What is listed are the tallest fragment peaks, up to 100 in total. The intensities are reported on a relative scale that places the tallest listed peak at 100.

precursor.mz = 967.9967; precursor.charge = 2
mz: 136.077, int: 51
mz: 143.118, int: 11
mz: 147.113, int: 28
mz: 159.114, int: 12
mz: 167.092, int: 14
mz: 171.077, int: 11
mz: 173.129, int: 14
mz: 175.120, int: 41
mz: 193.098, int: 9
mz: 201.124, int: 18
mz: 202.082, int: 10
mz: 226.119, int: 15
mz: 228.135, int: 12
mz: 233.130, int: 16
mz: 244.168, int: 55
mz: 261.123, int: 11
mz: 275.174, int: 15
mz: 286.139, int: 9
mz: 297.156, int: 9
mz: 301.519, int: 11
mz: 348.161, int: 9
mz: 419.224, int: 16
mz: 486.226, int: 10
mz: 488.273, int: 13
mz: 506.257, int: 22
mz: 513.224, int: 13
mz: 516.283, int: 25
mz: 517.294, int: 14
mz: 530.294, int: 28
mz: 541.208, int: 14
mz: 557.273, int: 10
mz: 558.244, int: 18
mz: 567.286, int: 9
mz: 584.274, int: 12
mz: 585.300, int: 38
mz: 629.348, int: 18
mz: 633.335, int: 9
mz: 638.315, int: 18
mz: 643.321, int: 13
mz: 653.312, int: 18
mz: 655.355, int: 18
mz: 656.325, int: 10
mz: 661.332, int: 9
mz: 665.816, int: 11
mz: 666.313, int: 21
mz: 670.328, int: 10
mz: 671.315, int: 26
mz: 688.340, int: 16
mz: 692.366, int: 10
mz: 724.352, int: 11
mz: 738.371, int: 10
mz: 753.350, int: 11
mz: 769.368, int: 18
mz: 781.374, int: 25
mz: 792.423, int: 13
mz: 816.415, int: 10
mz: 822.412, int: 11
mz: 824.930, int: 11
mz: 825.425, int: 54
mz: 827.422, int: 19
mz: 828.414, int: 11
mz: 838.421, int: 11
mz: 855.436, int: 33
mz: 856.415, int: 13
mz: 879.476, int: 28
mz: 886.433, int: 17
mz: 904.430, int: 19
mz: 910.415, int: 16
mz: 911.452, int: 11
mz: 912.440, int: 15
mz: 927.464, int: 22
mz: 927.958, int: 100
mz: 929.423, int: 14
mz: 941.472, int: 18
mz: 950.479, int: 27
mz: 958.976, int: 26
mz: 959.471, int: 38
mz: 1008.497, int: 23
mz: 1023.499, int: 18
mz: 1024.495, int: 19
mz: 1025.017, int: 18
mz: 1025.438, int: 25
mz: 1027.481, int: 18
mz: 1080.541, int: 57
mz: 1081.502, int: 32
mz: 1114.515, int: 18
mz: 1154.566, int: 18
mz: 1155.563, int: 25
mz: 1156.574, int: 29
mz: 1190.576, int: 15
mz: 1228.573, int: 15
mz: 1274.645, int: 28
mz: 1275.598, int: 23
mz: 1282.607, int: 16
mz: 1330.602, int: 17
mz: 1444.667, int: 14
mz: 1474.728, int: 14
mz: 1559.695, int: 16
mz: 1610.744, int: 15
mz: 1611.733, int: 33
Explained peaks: 1080.54 (y12), 136.08 (Y immonium), 959.47 (parent-NH3^2), 855.44 (b7), 1156.57 (b10 13C2), 147.11 (y1), 958.98 (parent-H2O^2), 781.37 (y9), 1155.56 (b10 13C), 506.26 (y6), 1024.50 (y11 13C), 1023.50 (y11), 201.12 (y2-NH3), 1154.57 (b10), 419.22 (y5), 233.13 (a2), 910.42 (y10), 912.44 (b8), 275.17 (y3), 1474.73 (y15), 261.12 (b2), 724.35 (y8), 202.08 (int(GSG)), 348.16 (b3)
Sequence: YPSLSLH[Carbamidomethyl]GIEGAFSGSGAK, 70%
Precursor neutral mass: 1933.979 Da

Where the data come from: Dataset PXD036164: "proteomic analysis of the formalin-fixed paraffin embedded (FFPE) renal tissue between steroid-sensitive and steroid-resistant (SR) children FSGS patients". The sample was obtained from Homo sapiens. Sample details: material: kidney biopsy, formalin-fixed paraffin-embedded; clinical group: focal segmental glomerulosclerosis (children). The enzyme used for digestion was trypsin. Instrument: Q Exactive HF, HCD.